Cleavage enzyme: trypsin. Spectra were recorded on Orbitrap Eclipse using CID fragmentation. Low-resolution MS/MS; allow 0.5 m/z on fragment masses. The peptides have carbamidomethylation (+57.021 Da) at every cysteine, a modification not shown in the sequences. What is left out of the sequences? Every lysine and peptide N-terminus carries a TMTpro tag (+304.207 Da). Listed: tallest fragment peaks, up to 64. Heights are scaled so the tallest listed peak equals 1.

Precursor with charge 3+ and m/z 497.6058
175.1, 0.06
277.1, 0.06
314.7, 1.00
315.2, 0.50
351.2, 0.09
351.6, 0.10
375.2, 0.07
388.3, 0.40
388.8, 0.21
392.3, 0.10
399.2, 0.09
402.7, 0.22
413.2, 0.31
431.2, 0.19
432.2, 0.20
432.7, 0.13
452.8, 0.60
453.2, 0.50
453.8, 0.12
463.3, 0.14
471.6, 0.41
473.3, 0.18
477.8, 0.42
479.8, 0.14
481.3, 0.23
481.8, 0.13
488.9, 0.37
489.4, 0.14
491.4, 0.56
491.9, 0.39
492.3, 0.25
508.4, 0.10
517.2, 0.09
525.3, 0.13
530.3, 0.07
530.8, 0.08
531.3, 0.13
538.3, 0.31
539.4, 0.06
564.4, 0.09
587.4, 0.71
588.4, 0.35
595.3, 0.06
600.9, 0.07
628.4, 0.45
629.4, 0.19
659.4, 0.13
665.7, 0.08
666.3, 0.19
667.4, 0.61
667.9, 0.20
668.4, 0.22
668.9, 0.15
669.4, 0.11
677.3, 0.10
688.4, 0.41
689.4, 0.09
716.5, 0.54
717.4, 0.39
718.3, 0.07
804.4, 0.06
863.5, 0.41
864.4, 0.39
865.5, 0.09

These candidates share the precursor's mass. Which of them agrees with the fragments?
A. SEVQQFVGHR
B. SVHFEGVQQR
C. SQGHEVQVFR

B, SVHFEGVQQR. How many b and y ions match? 2 for A, 16 for B and 4 for C.

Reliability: 99%
Peaks accounted for: 314.7 -> b3^2+ | 587.4 -> y5 | 452.8 -> b5^2+ | 491.4 -> b2 | 716.5 -> y6 | 628.4 -> b3 | 863.5 -> y7 | 388.3 -> b4^2+ | 491.9 -> parent-18^3+ | 588.4 -> y5 M+1 | 413.2 -> y3-18 | 481.3 -> b6^2+ | 432.2 -> y7^2+ | 629.4 -> b3 M+1 | 431.2 -> y3 | 473.3 -> b2-18 | 463.3 -> a2 | 392.3 -> b1 | 530.8 -> b7^2+ | 530.3 -> y4 | 175.1 -> y1 | 595.3 -> b8^2+